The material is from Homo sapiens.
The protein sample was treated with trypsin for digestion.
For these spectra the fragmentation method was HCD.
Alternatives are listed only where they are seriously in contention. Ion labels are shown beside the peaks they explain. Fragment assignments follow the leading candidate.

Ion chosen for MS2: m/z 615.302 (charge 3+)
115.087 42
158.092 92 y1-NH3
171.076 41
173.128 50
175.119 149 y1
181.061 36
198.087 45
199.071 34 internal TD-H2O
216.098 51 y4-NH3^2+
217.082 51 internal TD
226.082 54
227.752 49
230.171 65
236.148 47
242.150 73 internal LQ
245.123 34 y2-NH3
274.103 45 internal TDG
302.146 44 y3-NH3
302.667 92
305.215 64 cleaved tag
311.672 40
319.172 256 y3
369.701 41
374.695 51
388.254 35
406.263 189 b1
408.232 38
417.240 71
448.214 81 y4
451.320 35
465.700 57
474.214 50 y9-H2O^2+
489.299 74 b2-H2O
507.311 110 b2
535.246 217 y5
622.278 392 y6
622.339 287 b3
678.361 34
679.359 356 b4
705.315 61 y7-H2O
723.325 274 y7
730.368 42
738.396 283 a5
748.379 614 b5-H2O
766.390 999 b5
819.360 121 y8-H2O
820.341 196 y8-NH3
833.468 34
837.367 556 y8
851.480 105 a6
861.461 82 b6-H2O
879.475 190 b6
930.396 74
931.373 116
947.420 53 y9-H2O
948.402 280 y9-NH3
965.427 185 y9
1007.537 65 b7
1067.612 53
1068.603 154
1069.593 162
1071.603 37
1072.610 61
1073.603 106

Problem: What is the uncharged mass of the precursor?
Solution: 1842.884 Da. Working: subtract the proton mass 1.00728 from the m/z, then multiply by 3.

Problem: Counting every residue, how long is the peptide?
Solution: A total of 15 residues.

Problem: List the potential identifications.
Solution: [TMTpro]-TTDGSLQNTSSEGSR, probability 99%

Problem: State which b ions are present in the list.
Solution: b1, b2, b3, b4, b5, b6 and b7.

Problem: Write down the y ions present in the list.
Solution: y1, y3, y4, y5, y6, y7, y8 and y9.